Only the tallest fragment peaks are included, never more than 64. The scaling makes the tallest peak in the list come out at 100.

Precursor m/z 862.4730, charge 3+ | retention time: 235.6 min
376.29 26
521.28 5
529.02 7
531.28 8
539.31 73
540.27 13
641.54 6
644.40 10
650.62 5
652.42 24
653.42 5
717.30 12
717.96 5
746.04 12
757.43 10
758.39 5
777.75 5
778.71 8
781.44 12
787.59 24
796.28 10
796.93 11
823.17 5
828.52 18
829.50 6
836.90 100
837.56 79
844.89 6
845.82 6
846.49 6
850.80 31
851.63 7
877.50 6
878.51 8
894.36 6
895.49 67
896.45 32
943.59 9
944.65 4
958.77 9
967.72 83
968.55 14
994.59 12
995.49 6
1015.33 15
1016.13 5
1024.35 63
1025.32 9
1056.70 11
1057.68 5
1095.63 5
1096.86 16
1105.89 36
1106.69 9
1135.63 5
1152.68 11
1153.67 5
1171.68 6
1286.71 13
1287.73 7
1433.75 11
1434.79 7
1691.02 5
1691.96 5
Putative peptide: [+229.1629]-TTVLLADIN[+0.9840]DFGTVNEIYK[+229.1629]
Estimated probability: 95%
Modified residues: a TMT 6/10/11-plex tag on the N-terminus, deamidation on N9 and a TMT 6/10/11-plex tag on K19
Elemental formula: C112[13C]8H191N23[15N]2O37
Theoretical neutral mass: 2584.4042 Da
Error: -2.7 ppm
Intensity explained: 79%
Cleavages seen: 16 of 18
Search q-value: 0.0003
Fragment annotation:
  376.29 y1
  521.28 y2-H2O
  531.28 b3
  539.31 y2
  540.27 y2 iso1
  641.54 y9-H2O++
  644.40 b4
  650.62 y9++
  652.42 y3
  653.42 y3 iso1
  717.30 b11++
  746.04 b12++
  757.43 b5
  758.39 b5 iso1
  781.44 y4
  787.59 b13-H2O++
  796.28 b13++
  828.52 b6
  829.50 b6 iso1
  836.90 b14-H2O++
  877.50 y5-H2O
  878.51 y5-NH3
  895.49 y5
  896.45 y5 iso1
  943.59 b7
  944.65 b7 iso1
  958.77 b16-H2O++
  967.72 b16++
  994.59 y6
  995.49 y6 iso1
  1015.33 b17-H2O++
  1024.35 b17++
  1056.70 b8
  1057.68 b8 iso1
  1095.63 y7
  1096.86 b18-H2O++
  1105.89 b18++
  1135.63 y8-NH3
  1152.68 y8
  1171.68 b9
  1286.71 b10
  1287.73 b10 iso1
  1433.75 b11
  1434.79 b11 iso1
  1691.02 b14
  1691.96 b14 iso1

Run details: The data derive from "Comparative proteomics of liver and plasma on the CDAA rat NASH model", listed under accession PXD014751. organism=Rattus norvegicus. Conditions of this sample: strain: Han Wistar (RjHan:WI); time: 12 weeks on diet; diet: CDAA and CSAA animals mixed in one TMT plex. Proteins were proteolysed with trypsin. The fragmentation method was CID, and the measurements were made on Orbitrap Fusion Lumos. MS2 resolution: low (0.5 m/z tolerance).